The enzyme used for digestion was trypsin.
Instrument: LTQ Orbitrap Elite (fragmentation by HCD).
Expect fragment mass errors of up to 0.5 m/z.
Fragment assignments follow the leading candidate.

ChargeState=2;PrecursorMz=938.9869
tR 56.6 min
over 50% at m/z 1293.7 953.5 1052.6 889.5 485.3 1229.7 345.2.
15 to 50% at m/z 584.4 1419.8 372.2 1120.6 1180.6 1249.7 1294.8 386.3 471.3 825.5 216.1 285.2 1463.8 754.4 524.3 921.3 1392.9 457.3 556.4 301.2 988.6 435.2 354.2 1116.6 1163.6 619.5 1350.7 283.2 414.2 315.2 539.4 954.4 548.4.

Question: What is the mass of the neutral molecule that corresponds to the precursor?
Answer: Evaluating 2 × (m/z − 1.00728) gives 1875.959 Da.

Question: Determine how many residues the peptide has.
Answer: Its length is 19 residues.

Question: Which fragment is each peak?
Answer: 315.2 = b4, 386.3 = a5, 414.2 = b5, 457.3 = a6, 485.3 = b6, 524.3 = y4, 556.4 = a7, 584.4 = b7, 754.4 = y6, 825.5 = y7, 953.5 = y9, 954.4 = y9 13C, 1052.6 = y10 or b12, 1163.6 = y11-NH3, 1180.6 = y11, 1293.7 = y12, 1294.8 = y12 13C, 1392.9 = y13, 1463.8 = y14

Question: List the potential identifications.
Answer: LSGGVAVIQVGAATETEM(+15.99)K
Est. probability: 99%

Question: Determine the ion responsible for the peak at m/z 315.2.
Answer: The ion at m/z 315.2 is b4, corresponding to the first 4 residues (LSGG), charge 1+.

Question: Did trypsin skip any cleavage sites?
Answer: No site was missed.

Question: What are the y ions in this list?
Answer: y4, y6, y7, y9, y11, y12, y13 and y14.

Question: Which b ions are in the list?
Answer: b4, b5, b6 and b7.